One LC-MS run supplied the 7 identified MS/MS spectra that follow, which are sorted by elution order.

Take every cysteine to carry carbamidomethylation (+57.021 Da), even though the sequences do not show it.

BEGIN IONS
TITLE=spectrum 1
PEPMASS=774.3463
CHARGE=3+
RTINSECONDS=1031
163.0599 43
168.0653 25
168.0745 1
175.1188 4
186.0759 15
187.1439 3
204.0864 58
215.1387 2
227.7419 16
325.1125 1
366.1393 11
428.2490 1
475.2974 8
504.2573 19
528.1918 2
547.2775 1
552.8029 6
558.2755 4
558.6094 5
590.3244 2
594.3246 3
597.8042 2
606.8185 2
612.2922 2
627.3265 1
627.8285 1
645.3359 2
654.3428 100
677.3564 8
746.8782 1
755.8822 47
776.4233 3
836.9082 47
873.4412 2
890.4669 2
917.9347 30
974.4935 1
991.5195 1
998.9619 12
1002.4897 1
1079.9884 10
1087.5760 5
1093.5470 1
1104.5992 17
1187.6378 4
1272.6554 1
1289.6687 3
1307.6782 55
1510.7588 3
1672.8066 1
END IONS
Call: ITN[+1216.4229]VSDATKR [90%]
Ions assigned: 175.1188 = y1 | 475.2974 = y4 | 590.3244 = y5 | 677.3564 = y6 | 776.4233 = y7 | 890.4669 = y8 | 991.5195 = y9 | 215.1387 = b2 | 428.2490 = b4 | 873.4412 = y8-NH3 | 974.4935 = y9-NH3 | 612.2922 = b6-H2O | 187.1439 = a2 | 168.0653 = oxonium HexNAc-2H2O | 186.0759 = oxonium HexNAc-H2O | 204.0864 = oxonium HexNAc | 366.1393 = oxonium HexHexNAc | 504.2573 = Y2^3+ | 528.1918 = oxonium Hex2HexNAc | 552.8029 = Y0^2+ | 558.2755 = Y3^3+ | 654.3428 = Y1^2+ | 755.8822 = Y2^2+ | 836.9082 = Y3^2+ | 917.9347 = Y4^2+ | 998.9619 = Y5^2+ | 1104.5992 = Y0 | 1307.6782 = Y1 | 1510.7588 = Y2 | 1672.8066 = Y3 | 558.6094 = Y3^3+ 13C

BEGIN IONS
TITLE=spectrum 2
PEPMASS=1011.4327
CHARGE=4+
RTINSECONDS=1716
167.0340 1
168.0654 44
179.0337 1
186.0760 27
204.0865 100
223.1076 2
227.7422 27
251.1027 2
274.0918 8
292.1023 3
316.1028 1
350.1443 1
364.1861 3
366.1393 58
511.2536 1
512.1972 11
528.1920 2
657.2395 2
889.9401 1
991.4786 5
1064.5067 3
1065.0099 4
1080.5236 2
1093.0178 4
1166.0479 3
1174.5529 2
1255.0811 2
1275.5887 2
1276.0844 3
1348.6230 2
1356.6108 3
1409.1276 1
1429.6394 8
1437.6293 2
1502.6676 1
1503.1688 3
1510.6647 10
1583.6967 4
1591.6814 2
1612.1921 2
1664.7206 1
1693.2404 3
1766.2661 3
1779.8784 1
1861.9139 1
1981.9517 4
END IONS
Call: SYIFIYDGNKN[+2262.8143]STTR as its M+1 isotope [90%]
Ions assigned: 251.1027 = b2 | 364.1861 = b3 | 511.2536 = b4 | 223.1076 = a2 | 168.0654 = oxonium HexNAc-2H2O | 186.0760 = oxonium HexNAc-H2O | 204.0865 = oxonium HexNAc | 274.0918 = oxonium NeuAc-H2O | 292.1023 = oxonium NeuAc | 366.1393 = oxonium HexHexNAc | 512.1972 = oxonium HexHexNAcFuc | 528.1920 = oxonium Hex2HexNAc | 657.2395 = oxonium HexHexNAcNeuAc | 889.9401 = Y0^2+ | 991.4786 = Y1^2+ | 1064.5067 = Y1+Fuc^2+ | 1093.0178 = Y2^2+ | 1166.0479 = Y2+Fuc^2+ | 1255.0811 = Y4^2+ | 1981.9517 = Y1 | 1065.0099 = Y1+Fuc^2+ 13C

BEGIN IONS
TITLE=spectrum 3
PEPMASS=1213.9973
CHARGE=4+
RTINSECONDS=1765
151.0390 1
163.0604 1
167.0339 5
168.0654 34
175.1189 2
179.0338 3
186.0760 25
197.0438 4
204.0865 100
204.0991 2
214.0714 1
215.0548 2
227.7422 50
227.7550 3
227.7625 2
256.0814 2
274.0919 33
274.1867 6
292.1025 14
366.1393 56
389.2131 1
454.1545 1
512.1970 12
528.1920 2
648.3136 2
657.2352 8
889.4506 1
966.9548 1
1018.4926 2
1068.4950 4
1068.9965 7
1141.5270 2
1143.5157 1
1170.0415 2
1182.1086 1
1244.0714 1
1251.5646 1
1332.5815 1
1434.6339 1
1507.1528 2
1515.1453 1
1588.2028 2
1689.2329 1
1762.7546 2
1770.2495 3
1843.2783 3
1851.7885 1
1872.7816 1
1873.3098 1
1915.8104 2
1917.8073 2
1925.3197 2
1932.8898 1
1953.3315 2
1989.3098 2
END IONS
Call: SPQSN[+2919.0419]GTSGVEQICVDVR as its M+1 isotope [90%]
Ions assigned: 175.1189 = y1 | 274.1867 = y2 | 389.2131 = y3 | 648.3136 = y5 | 889.4506 = y7 | 1018.4926 = y8 | 168.0654 = oxonium HexNAc-2H2O | 186.0760 = oxonium HexNAc-H2O | 204.0865 = oxonium HexNAc | 274.0919 = oxonium NeuAc-H2O | 292.1025 = oxonium NeuAc | 366.1393 = oxonium HexHexNAc | 512.1970 = oxonium HexHexNAcFuc | 528.1920 = oxonium Hex2HexNAc | 657.2352 = oxonium HexHexNAcNeuAc | 966.9548 = Y0^2+ | 1068.4950 = Y1^2+ | 1141.5270 = Y1+Fuc^2+ | 1170.0415 = Y2^2+ | 1932.8898 = Y0 | 1068.9965 = Y1^2+ 13C

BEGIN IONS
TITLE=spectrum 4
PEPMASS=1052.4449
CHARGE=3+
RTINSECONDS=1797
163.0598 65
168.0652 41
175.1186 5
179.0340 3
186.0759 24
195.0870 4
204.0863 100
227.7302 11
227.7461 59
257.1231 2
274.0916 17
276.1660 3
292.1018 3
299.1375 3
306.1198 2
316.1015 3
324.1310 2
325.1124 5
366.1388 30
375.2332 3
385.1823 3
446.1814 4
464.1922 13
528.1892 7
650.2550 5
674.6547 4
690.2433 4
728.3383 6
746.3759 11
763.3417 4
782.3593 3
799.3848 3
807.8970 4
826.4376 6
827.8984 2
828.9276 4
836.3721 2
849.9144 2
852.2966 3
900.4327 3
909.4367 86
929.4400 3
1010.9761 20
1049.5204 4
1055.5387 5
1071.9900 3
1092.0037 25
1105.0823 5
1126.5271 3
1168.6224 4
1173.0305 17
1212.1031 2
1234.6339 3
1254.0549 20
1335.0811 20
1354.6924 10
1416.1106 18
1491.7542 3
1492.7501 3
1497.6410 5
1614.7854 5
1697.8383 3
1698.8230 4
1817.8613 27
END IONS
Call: YYHGELSYLNVTR carrying about 1541 Da of N-glycan of unsettled composition [90%]
Ions assigned: 175.1186 = y1 | 276.1660 = y2 | 375.2332 = y3 | 464.1922 = b3 | 650.2550 = b5 | 763.3417 = b6 | 1126.5271 = b9 | 446.1814 = b3-H2O | 299.1375 = a2 | 168.0652 = oxonium HexNAc-2H2O | 186.0759 = oxonium HexNAc-H2O | 204.0863 = oxonium HexNAc | 366.1388 = oxonium HexHexNAc | 528.1892 = oxonium Hex2HexNAc | 728.3383 = Y3^3+ | 782.3593 = Y4^3+ | 807.8970 = Y0^2+ | 836.3721 = Y5^3+ | 909.4367 = Y1^2+ | 1010.9761 = Y2^2+ | 1092.0037 = Y3^2+ | 1173.0305 = Y4^2+ | 1254.0549 = Y5^2+ | 1614.7854 = Y0 | 1817.8613 = Y1 | 195.0870 = int HG | 306.1198 = int HGE-H2O | 324.1310 = int HGE

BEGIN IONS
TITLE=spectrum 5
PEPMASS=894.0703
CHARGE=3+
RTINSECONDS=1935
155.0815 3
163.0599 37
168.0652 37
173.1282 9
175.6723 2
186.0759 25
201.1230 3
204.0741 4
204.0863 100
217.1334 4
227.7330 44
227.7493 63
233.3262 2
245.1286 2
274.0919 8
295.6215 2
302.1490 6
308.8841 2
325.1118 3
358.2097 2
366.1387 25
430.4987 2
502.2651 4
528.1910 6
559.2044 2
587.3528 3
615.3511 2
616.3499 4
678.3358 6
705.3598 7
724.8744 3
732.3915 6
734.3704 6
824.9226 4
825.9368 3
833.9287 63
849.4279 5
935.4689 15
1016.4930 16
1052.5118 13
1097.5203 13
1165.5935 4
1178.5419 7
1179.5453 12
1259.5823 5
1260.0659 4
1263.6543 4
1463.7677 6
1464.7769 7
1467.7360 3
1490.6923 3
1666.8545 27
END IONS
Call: SLGPFLSTEN[+1216.4229]ATVK [90%]
Ions assigned: 849.4279 = y8 | 1263.6543 = y12 | 201.1230 = b2 | 502.2651 = b5 | 615.3511 = b6 | 173.1282 = a2 | 587.3528 = a6 | 168.0652 = oxonium HexNAc-2H2O | 186.0759 = oxonium HexNAc-H2O | 204.0863 = oxonium HexNAc | 366.1387 = oxonium HexHexNAc | 528.1910 = oxonium Hex2HexNAc | 732.3915 = Y0^2+ | 833.9287 = Y1^2+ | 935.4689 = Y2^2+ | 1016.4930 = Y3^2+ | 1097.5203 = Y4^2+ | 1178.5419 = Y5^2+ | 1463.7677 = Y0 | 1666.8545 = Y1 | 155.0815 = int GP | 217.1334 = int PF-CO | 245.1286 = int PF | 302.1490 = int GPF | 358.2097 = int PFL | 1464.7769 = Y0 13C

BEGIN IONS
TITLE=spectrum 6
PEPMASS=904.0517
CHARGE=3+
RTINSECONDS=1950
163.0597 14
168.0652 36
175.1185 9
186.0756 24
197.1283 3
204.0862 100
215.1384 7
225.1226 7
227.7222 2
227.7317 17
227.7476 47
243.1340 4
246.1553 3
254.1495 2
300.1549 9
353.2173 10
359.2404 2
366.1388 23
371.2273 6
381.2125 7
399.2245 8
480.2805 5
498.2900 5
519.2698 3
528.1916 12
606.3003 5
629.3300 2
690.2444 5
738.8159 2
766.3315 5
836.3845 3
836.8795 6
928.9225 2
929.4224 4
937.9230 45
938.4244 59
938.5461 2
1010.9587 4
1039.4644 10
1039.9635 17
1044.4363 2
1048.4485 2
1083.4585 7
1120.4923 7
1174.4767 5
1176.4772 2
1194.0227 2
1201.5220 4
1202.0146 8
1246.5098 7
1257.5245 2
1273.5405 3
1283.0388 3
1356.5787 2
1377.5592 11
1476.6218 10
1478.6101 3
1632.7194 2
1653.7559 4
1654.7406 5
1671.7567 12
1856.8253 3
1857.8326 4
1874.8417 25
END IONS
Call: ELGVVMYN[+1038.3751]CSCLAR [90%]
Ions assigned: 175.1185 = y1 | 246.1553 = y2 | 359.2404 = y3 | 519.2698 = y4 | 606.3003 = y5 | 766.3315 = y6 | 1174.4767 = y9 | 1273.5405 = y10 | 243.1340 = b2 | 300.1549 = b3 | 399.2245 = b4 | 498.2900 = b5 | 629.3300 = b6 | 225.1226 = b2-H2O | 381.2125 = b4-H2O | 480.2805 = b5-H2O | 1048.4485 = b9-H2O | 215.1384 = a2 | 371.2273 = a4 | 168.0652 = oxonium HexNAc-2H2O | 186.0756 = oxonium HexNAc-H2O | 204.0862 = oxonium HexNAc | 366.1388 = oxonium HexHexNAc | 528.1916 = oxonium Hex2HexNAc | 836.3845 = Y0^2+ | 937.9230 = Y1^2+ | 1010.9587 = Y1+Fuc^2+ | 1039.4644 = Y2^2+ | 1120.4923 = Y3^2+ | 1201.5220 = Y4^2+ | 1671.7567 = Y0 | 1874.8417 = Y1 | 938.4244 = Y1^2+ 13C | 1039.9635 = Y2^2+ 13C | 1202.0146 = Y4^2+ 13C

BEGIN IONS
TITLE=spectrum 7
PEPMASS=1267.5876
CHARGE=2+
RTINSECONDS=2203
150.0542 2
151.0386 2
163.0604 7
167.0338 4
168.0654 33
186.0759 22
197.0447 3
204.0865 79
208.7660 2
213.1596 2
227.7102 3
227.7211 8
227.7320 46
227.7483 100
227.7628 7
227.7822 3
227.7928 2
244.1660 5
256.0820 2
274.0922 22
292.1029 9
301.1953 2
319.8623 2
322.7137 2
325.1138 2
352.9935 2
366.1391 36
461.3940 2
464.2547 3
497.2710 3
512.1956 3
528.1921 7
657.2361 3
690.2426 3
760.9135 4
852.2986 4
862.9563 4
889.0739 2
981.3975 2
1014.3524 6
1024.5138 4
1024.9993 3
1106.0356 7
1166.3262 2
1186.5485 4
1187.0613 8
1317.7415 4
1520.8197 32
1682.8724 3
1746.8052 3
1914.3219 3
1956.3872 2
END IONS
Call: LVVNISDLGYPK, glycosylated (about 1216 Da of glycan, composition uncertain) [90%]
Ions assigned: 244.1660 = y2 | 464.2547 = y4 | 213.1596 = b2 | 168.0654 = oxonium HexNAc-2H2O | 186.0759 = oxonium HexNAc-H2O | 204.0865 = oxonium HexNAc | 366.1391 = oxonium HexHexNAc | 528.1921 = oxonium Hex2HexNAc | 760.9135 = Y1^2+ | 1024.5138 = Y4^2+ | 1317.7415 = Y0 | 1520.8197 = Y1

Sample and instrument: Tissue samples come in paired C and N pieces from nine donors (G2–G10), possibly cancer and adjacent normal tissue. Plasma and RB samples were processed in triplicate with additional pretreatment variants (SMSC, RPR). Protein cleavage by trypsin. Method used for fragmentation: HCD.